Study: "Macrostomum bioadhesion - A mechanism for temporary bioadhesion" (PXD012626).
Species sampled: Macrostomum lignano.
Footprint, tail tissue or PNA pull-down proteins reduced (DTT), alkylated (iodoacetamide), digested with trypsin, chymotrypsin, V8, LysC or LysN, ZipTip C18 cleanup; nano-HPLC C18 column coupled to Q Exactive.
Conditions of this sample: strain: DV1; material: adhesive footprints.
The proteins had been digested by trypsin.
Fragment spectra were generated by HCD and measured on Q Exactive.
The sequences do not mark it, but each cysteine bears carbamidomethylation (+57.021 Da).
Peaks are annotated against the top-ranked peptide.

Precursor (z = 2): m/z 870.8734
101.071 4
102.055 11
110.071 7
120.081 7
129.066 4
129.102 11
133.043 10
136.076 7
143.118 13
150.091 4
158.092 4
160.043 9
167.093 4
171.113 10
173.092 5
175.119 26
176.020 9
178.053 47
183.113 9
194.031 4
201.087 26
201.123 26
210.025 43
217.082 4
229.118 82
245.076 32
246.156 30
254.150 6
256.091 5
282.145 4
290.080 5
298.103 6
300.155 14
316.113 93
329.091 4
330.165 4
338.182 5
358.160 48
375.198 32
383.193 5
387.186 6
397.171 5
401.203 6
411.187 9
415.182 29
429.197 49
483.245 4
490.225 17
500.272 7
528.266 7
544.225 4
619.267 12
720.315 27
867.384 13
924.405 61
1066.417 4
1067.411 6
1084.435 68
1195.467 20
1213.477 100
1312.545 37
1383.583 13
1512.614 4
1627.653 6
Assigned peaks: 175.119 -> y1+; 246.156 -> y2+; 375.198 -> y3+; 490.225 -> y4+; 619.267 -> y5+; 720.315 -> y6+; 867.384 -> y7+; 924.405 -> y8+; 1084.435 -> y9+; 1213.477 -> y10+; 1312.545 -> y11+; 1383.583 -> y12+; 1512.614 -> y13+; 1627.653 -> y14+; 229.118 -> b2+; 358.160 -> b3+; 429.197 -> b4+; 528.266 -> b5+; 158.092 -> y1-NH3+; 1066.417 -> y9-H2O+; 1067.411 -> y9-NH3+; 1195.467 -> y10-H2O+; 411.187 -> b4-H2O+; 201.123 -> a2+; 330.165 -> a3+; 401.203 -> a4+; 500.272 -> a5+; 143.118 -> internal AV-CO; 171.113 -> internal AV; 173.092 -> internal EA-CO; 201.087 -> internal EA; 217.082 -> internal DE-CO; 245.076 -> internal DE; 282.145 -> internal EAV-H2O; 290.080 -> internal EC; 298.103 -> internal DEA-H2O; 300.155 -> internal EAV; 316.113 -> internal DEA; 415.182 -> internal DEAV; 102.055 -> immonium E; 120.081 -> immonium F; 133.043 -> immonium C(cam)
Likeliest peptide: IDEAVECGFTEDEAR [99%]
Mods: only the fixed ones; Calculated mass: 1739.7308 Da; Precursor mass error: +0.8 ppm; Share of listed intensity explained: 83%; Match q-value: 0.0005; Taxon: Macrostomum lignano; Order taken from the database: none